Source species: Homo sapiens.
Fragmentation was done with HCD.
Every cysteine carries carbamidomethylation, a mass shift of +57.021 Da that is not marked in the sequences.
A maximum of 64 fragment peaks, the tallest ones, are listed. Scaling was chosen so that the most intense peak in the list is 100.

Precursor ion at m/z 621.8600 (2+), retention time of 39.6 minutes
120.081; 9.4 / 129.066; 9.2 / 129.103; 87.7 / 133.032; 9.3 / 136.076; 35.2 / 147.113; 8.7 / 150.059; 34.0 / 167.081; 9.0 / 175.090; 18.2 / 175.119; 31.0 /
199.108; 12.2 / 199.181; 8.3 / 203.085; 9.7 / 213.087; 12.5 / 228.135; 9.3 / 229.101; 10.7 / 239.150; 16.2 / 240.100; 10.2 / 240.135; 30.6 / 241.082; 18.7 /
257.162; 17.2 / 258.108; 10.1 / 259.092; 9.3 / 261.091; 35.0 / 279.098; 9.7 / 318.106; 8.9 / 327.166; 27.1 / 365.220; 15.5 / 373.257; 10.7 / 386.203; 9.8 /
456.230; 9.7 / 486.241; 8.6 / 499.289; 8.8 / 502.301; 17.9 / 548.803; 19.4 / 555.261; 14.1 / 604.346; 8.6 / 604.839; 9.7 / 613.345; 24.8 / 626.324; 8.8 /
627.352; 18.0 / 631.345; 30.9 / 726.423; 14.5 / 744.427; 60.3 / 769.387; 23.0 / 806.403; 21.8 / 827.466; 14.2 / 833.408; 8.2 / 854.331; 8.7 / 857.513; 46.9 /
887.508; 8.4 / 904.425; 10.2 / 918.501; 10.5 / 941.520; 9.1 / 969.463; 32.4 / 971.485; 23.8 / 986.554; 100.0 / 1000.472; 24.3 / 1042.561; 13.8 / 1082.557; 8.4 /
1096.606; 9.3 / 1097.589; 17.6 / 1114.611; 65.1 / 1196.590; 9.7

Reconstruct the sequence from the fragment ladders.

From precursor m/z 621.8600 and charge 2+, the neutral mass comes to 1241.705 Da.

Beginning at water plus a proton (19.018), read the y ions from the C-terminus:
y1 175.119: +156.101 = R
y3 373.257: +198.138 = possibly V + V
y4 502.301: +129.044 = E
y5 631.345: +129.044 = E
y6 744.427: +113.082 = L/I
y7 857.513: +113.086 = L/I
y8 986.554: +129.041 = E
y9 1114.611: +128.057 = Q
Delta mass, final y ion to intact peptide (MH+): 128.10 = K

b series | from N-terminus | start H+ (1.007):
b2 257.162: +256.155 = possibly K + Q (order not shown)
b3 386.203: +129.041 = E
b4 499.289: +113.086 = L/I

Combined: KQELLEE[198.138]R. These steps give only the mass of each gap. L = Leu or Ile.

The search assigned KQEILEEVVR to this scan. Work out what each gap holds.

The gap of 198.138 is VV, calculated 198.137.
Total: 1241.698 Da calculated, 1241.705 Da from the precursor.

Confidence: very strong
Assigned peaks: y1 175.119 | y3 373.257 | y4 502.301 | y5 631.345 | y6 744.427 | y7 857.513 | y8 986.554 | y9 1114.611 | b2 257.162 | b3 386.203 | b4 499.289 | y6-H2O 726.423 | y9-H2O 1096.606 | y9-NH3 1097.589 | y9-H2O++ 548.803 | b2-H2O 239.150 | b2-NH3 240.135 | parent-NH3++ 613.345 | int QE-H2O 240.100 | int EE-H2O 241.082 | int QE 258.108 | int EE 259.092